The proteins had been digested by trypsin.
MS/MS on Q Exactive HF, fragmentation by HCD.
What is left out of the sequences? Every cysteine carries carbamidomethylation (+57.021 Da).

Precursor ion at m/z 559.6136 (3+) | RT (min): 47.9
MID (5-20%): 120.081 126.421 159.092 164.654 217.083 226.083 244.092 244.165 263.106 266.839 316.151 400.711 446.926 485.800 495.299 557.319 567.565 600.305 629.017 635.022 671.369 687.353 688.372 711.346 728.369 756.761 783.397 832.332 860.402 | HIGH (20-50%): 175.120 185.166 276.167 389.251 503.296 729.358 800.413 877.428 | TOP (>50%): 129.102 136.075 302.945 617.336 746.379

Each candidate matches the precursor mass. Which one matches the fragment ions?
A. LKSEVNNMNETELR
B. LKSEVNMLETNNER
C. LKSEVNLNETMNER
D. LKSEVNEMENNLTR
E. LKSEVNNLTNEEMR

Chosen: D (LKSEVNEMENNLTR). Matching the b and y ions to the spectrum gives 3 for A, 4 for B, 4 for C, 10 for D and 3 for E.

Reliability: 98%
Ion assignments: {"y1 +R": 175.120, "y2 +T": 276.167, "y3 +L": 389.251, "y4 +N": 503.296, "y5 +N": 617.336, "y6 +E": 746.379, "y7 +M": 877.428, "b6": 671.369, "b7 +E": 800.413, "b7^2": 400.711, "y5-17": 600.305, "y6-18": 728.369, "y6-17": 729.358, "y7-17": 860.402, "b7-17": 783.397, "internal SE": 217.083, "internal NE-18": 226.083, "internal NE": 244.092, "internal SEV": 316.151}